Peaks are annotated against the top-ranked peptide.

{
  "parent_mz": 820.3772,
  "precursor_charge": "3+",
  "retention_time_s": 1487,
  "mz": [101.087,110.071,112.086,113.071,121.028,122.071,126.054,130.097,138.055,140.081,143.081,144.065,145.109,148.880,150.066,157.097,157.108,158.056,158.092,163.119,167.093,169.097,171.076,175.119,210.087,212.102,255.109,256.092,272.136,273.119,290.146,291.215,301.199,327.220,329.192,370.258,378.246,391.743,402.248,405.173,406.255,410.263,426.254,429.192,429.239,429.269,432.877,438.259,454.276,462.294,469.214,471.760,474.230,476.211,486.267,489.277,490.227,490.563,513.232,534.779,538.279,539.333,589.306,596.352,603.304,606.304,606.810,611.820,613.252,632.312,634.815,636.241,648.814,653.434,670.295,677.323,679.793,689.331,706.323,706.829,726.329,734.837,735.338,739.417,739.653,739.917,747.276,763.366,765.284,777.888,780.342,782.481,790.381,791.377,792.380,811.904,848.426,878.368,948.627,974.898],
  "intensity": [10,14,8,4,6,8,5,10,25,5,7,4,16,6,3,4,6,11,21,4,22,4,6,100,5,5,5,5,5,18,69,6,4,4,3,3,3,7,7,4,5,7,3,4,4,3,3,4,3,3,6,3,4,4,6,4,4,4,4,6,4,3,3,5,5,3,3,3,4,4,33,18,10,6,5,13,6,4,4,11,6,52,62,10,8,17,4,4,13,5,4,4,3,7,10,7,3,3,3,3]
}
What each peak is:
| m/z | ion |
|---|---|
| 110.071 | imm(H) |
| 112.086 | imm(R-NH3) |
| 145.109 | tag ion |
| 157.108 | y1-H2O |
| 158.092 | y1-NH3 |
| 175.119 | y1 |
| 272.136 | y2-H2O |
| 273.119 | y2-NH3 |
| 290.146 | y2 |
| 327.220 | b3++ |
| 391.743 | b4++ |
| 402.248 | int(K(itraq4)E) |
| 405.173 | y3 |
| 410.263 | int(HK(itraq4)) |
| 471.760 | b5++ |
| 476.211 | y4 |
| 636.241 | y5 |
| 648.814 | b7++ |
| 653.434 | b3 |
| 670.295 | y11-H2O++ |
| 677.323 | b8++ |
| 726.329 | b9-NH3++ |
| 734.837 | b9++ |
| 735.338 | b9++ M+1 |
| 747.276 | y6-H2O |
| 765.284 | y6 |
| 782.481 | b4 |
| 791.377 | b10++ |
| 878.368 | y7 |
Shortlist:
- (itraq4)-VHK(itraq4)EC(cam)C(cam)H(cam)GDLLEC(cam)ADDR, probability 0.90
Modifications: an iTRAQ 4-plex tag on the N-terminus, an iTRAQ 4-plex tag on K3, carbamidomethylation on C5, carbamidomethylation on C6, carbamidomethylation on H7 and carbamidomethylation on C13
Formula: C93[13C]6H159N31[15N]2O34S3
Calculated mass: 2458.1031 Da
Mass error: +2.7 ppm
Explained intensity: 54%
Cleavages seen: 13 of 16
Species: Bos taurus
Neutral mass: 2458.110 Da

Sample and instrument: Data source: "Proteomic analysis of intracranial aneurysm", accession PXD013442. Taxonomy: Homo sapiens. Conditions of this sample: material: brain vessel tissue; groups in itraq mix: control and three intracranial aneurysm subgroups (pooled). Protein cleavage by trypsin. Fragment spectra were generated by HCD and measured on LTQ Orbitrap.